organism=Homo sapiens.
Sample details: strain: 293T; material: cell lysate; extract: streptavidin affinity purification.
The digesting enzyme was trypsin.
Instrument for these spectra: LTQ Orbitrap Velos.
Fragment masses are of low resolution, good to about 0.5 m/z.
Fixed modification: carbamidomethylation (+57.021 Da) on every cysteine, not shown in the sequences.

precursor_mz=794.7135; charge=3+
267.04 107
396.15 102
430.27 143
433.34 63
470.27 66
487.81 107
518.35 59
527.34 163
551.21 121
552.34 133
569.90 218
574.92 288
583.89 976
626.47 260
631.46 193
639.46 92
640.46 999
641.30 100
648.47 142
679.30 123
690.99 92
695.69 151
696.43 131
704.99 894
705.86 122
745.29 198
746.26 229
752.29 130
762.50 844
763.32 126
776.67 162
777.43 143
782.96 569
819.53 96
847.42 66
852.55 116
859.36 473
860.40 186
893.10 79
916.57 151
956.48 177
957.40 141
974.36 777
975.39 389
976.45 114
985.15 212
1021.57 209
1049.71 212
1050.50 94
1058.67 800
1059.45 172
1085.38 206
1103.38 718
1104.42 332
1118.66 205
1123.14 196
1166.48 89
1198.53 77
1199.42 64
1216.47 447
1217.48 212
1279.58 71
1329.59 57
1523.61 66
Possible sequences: {"HEFHKWSTIIEN[Deamidated]NFQEGHK": "95%"}
PTMs: deamidation on N12
Chemical formula: C108H152N30O32
Calculated mass: 2381.1189 Da
Mass error: -0.1 ppm
Intensity explained: 78%
Bond coverage: 16 of 18
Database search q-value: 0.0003
Measured neutral mass: 2381.119 Da
Residues the ladder does not order: S7-T8, G17-H18
Fragment ions:
- 267.04: b2
- 396.15: b3-H2O
- 430.27: y7++
- 433.34: b6++
- 470.27: y4
- 487.81: y8++
- 518.35: b8-H2O++
- 527.34: b8++
- 551.21: b4
- 552.34: y9++
- 574.92: b9-H2O++
- 583.89: b9++
- 631.46: b10-H2O++
- 640.46: b10++
- 679.30: b5
- 704.99: b11++
- 745.29: y6
- 746.26: b18+++
- 762.50: b12++
- 819.53: b13++
- 847.42: b6-H2O
- 852.55: y14++
- 859.36: y7
- 860.40: y7 M+1
- 893.10: b14++
- 916.57: y15++
- 974.36: y8
- 975.39: y8 M+1
- 985.15: y16++
- 1021.57: b16++
- 1058.67: y17++
- 1085.38: y9-H2O
- 1103.38: y9
- 1104.42: y9 M+1
- 1118.66: b18++
- 1123.14: y18++
- 1166.48: b9
- 1198.53: y10-H2O
- 1199.42: y10-H2O M+1
- 1216.47: y10
- 1217.48: y10 M+1
- 1279.58: b10
- 1329.59: y11
- 1523.61: b12